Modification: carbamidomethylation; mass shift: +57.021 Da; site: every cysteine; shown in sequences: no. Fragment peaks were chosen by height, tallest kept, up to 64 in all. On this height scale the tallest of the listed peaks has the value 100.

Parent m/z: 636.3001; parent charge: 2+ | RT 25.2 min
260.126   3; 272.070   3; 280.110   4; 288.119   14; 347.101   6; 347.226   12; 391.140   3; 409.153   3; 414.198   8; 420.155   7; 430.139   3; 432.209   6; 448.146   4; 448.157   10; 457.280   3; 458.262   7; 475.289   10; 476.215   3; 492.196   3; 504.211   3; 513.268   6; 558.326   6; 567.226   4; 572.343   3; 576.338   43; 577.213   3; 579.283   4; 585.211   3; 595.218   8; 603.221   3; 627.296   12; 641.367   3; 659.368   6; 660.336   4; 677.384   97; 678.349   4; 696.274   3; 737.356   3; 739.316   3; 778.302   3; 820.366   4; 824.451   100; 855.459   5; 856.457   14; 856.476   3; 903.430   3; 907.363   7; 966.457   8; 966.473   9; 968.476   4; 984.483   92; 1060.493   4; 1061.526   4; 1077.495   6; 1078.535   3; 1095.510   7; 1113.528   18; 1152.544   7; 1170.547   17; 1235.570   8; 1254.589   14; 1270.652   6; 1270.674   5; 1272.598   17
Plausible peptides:
1) TGECFTTQTVK (0.99)
Mods: only the fixed ones
Formula: C53H86N14O20S
Theoretical neutral mass: 1270.5864 Da
Precursor mass error: -0.6 ppm
Intensity explained: 74%
Cleavages seen: 8 of 10
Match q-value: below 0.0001
Stretches of unproven order: T9-K11
Assigned peaks: {"y7": 824.451, "y6": 677.384, "y8": 984.483, "y5": 576.338, "y9": 1113.528, "y10": 1170.547, "b3": 288.119, "precursor-H2O++": 627.296, "y3": 347.226, "y4": 475.289, "y8-H2O": 966.473, "b5": 595.218, "y10-H2O": 1152.544, "y9-H2O": 1095.510, "a4": 420.155, "b8-H2O": 907.363, "y4-NH3": 458.262, "y5-H2O": 558.326, "y6-H2O": 659.368, "internal GEC": 347.101, "internal TTQT": 432.209, "a5": 567.226, "b4": 448.146, "y4-H2O": 457.280, "internal CFT": 409.153, "a3": 260.126, "b5-H2O": 577.213, "b6": 696.274, "b4-H2O": 430.139}

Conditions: The material is from Chryseobacterium nematophagum. Conditions of this sample: material: culture supernatant (secreted proteins); genotype: wild type; time: overnight culture; extract: TCA precipitation. Protease: trypsin. The experiment used timsTOF HT as its mass spectrometer.